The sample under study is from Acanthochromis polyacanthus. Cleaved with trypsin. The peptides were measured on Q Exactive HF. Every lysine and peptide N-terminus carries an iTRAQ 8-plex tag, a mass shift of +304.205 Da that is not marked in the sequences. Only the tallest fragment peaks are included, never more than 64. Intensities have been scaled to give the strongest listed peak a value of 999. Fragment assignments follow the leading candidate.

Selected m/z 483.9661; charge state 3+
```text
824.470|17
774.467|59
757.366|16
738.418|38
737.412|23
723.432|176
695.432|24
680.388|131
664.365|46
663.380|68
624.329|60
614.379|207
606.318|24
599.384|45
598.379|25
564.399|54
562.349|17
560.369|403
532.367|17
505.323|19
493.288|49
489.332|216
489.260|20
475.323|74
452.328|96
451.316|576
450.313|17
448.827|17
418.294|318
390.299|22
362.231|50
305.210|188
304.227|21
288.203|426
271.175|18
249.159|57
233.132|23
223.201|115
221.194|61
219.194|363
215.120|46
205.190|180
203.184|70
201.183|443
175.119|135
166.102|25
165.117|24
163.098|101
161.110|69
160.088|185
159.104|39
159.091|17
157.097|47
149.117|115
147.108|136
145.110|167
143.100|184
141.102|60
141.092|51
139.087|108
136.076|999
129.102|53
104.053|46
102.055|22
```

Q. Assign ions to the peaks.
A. 451.316 -> y1 | 614.379 -> y2 | 418.294 -> b1 | 489.332 -> b2 | 560.369 -> b3 | 723.432 -> b4 | 390.299 -> a1 | 695.432 -> a4 | 136.076 -> imm(Y) | 305.210 -> intact tag

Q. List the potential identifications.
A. IAAYLYK (near certain)